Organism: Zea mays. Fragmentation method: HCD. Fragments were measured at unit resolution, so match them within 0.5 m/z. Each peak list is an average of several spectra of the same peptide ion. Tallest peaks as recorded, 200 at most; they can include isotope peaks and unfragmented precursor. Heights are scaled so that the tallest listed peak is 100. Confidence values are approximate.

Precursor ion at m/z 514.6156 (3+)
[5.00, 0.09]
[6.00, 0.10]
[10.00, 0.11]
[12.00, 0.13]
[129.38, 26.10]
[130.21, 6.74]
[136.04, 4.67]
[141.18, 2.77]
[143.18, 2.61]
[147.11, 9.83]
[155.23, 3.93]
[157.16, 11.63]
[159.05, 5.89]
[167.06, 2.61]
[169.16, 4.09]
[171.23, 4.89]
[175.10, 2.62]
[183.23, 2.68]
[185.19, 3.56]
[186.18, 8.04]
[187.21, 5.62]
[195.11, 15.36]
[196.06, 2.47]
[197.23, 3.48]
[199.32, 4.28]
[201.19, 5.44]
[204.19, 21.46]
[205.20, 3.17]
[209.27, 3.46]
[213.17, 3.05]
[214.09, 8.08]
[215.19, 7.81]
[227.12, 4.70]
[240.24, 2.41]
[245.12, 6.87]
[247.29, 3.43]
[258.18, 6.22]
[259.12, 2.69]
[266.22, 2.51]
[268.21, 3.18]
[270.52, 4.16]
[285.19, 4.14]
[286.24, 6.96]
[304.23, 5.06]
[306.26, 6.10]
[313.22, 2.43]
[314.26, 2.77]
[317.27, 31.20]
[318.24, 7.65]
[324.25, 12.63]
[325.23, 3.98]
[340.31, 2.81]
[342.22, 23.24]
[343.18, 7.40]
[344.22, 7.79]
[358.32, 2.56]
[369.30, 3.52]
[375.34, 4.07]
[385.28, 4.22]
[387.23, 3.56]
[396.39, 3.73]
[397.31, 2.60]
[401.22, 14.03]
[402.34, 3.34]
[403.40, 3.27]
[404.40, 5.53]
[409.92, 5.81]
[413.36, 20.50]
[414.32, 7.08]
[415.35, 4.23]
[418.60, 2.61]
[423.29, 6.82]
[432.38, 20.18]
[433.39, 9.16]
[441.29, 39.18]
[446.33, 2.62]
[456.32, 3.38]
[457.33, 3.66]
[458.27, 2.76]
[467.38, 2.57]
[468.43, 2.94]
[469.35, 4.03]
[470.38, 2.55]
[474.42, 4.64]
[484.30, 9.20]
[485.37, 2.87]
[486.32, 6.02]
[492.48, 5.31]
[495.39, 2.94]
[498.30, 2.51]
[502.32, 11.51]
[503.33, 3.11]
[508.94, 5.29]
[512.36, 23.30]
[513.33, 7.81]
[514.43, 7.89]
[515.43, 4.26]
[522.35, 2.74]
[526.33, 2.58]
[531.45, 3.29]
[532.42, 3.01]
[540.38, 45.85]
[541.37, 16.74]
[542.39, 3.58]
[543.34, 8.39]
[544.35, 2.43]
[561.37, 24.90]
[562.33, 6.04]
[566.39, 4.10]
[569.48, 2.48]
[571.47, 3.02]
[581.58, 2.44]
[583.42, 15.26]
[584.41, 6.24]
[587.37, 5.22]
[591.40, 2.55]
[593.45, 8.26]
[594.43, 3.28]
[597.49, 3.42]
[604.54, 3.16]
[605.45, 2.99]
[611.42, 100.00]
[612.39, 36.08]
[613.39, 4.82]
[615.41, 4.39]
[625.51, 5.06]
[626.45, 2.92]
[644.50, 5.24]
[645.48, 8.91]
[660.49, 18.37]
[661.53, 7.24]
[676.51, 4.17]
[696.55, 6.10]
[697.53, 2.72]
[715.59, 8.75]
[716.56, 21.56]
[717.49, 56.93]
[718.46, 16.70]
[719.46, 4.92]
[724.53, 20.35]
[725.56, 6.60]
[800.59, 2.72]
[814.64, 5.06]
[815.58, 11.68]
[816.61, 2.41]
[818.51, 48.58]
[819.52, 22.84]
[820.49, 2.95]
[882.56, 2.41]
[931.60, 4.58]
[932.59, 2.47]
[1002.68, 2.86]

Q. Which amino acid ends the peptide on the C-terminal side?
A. Lysine, K.

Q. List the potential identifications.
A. HGFVVAITGVEDIGK
Chance of being right: 0.99

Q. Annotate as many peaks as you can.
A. 147.11 -> y1, 204.19 -> y2, 317.27 -> y3, 432.38 -> y4, 561.37 -> y5, 660.49 -> y6, 717.49 -> y7, 818.51 -> y8, 931.60 -> y9, 1002.68 -> y10, 195.11 -> b2, 342.22 -> b3, 441.29 -> b4, 540.38 -> b5, 611.42 -> b6, 724.53 -> b7, 882.56 -> b9, 186.18 -> y2-18, 543.34 -> y5-18, 324.25 -> b3-18, 593.45 -> b6-18, 314.26 -> a3, 512.36 -> a5, 583.42 -> a6, 413.36 -> b8^2 or a4, 541.37 -> b5 isotope, 562.33 -> y5 isotope, 594.43 -> b6-18 isotope, 612.39 -> b6 isotope, 661.53 -> y6 isotope, 718.46 -> y7 isotope, 725.56 -> b7 isotope, 819.52 -> y8 isotope, 932.59 -> y9 isotope

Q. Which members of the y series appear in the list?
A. y1, y2, y3, y4, y5, y6, y7, y8, y9 and y10.

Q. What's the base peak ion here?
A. The ion b6 accounts for m/z 611.42: the first 6 residues (HGFVVA), charge 1+.

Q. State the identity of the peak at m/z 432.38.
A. Identity of m/z 432.38: y4 - the last 4 residues (DIGK), charge 1+.